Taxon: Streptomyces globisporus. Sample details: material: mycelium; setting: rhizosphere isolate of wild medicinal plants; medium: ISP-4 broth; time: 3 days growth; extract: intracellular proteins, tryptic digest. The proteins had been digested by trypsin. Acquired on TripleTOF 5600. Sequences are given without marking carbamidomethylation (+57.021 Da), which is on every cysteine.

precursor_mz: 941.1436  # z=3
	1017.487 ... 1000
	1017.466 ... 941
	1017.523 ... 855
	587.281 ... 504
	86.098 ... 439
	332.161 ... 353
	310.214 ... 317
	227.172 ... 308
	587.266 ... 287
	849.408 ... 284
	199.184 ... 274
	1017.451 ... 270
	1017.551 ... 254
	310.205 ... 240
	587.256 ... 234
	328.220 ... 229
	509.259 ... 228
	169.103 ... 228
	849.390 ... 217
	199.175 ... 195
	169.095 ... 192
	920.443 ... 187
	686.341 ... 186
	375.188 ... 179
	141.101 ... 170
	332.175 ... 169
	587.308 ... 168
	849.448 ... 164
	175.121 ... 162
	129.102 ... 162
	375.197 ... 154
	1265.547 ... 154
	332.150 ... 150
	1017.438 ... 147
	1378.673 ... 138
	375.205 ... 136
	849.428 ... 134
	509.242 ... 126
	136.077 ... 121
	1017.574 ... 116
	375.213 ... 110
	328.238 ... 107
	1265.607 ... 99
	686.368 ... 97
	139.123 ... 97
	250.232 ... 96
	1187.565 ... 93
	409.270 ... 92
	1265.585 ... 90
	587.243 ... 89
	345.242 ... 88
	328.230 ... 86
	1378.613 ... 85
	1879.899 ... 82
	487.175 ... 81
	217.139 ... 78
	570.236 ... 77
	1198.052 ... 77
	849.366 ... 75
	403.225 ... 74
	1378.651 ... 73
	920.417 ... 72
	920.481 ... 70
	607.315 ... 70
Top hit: LITVPFSFKEIDEDGLPAYVPDAER
Assignment confidence: 90%
Mods: none
Precursor mass error: -4.7 ppm
Intensity explained: 37%
Bonds covered: 9 of 24
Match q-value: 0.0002
Measured neutral mass: 2820.409 Da
Order not shown by the fragments: V4-L16, P21-D22, A23-E24
What each peak is:
	1017.487 ... 1000 [y9+]
	1017.466 ... 941 [?]
	1017.523 ... 855 [?]
	587.281 ... 504 [y5+]
	86.098 ... 439 [immonium L/I]
	332.161 ... 353 [internal PFS]
	310.214 ... 317 [b3-H2O+]
	227.172 ... 308 [b2+]
	587.266 ... 287 [?]
	849.408 ... 284 [y7+]
	199.184 ... 274 [a2+]
	1017.451 ... 270 [?]
	1017.551 ... 254 [?]
	310.205 ... 240 [?]
	587.256 ... 234 [?]
	328.220 ... 229 [b3+]
	509.259 ... 228 [y9++]
	169.103 ... 228 [?]
	849.390 ... 217 [?]
	199.175 ... 195 [?]
	169.095 ... 192 [?]
	920.443 ... 187 [y8+]
	686.341 ... 186 [y6+]
	375.188 ... 179 [?]
	141.101 ... 170 [?]
	332.175 ... 169 [?]
	587.308 ... 168 [?]
	849.448 ... 164 [?]
	175.121 ... 162 [y1+]
	129.102 ... 162 [?]
	375.197 ... 154 [y3+]
	1265.547 ... 154 [?]
	332.150 ... 150 [?]
	1017.438 ... 147 [?]
	1378.673 ... 138 [?]
	375.205 ... 136 [?]
	849.428 ... 134 [?]
	509.242 ... 126 [?]
	136.077 ... 121 [immonium Y]
	1017.574 ... 116 [?]
	375.213 ... 110 [?]
	328.238 ... 107 [?]
	1265.607 ... 99 [?]
	686.368 ... 97 [?]
	139.123 ... 97 [?]
	250.232 ... 96 [?]
	1187.565 ... 93 [?]
	409.270 ... 92 [?]
	1265.585 ... 90 [?]
	587.243 ... 89 [?]
	345.242 ... 88 [?]
	328.230 ... 86 [?]
	1378.613 ... 85 [?]
	1879.899 ... 82 [?]
	487.175 ... 81 [?]
	217.139 ... 78 [?]
	570.236 ... 77 [?]
	1198.052 ... 77 [?]
	849.366 ... 75 [?]
	403.225 ... 74 [?]
	1378.651 ... 73 [?]
	920.417 ... 72 [?]
	920.481 ... 70 [?]
	607.315 ... 70 [?]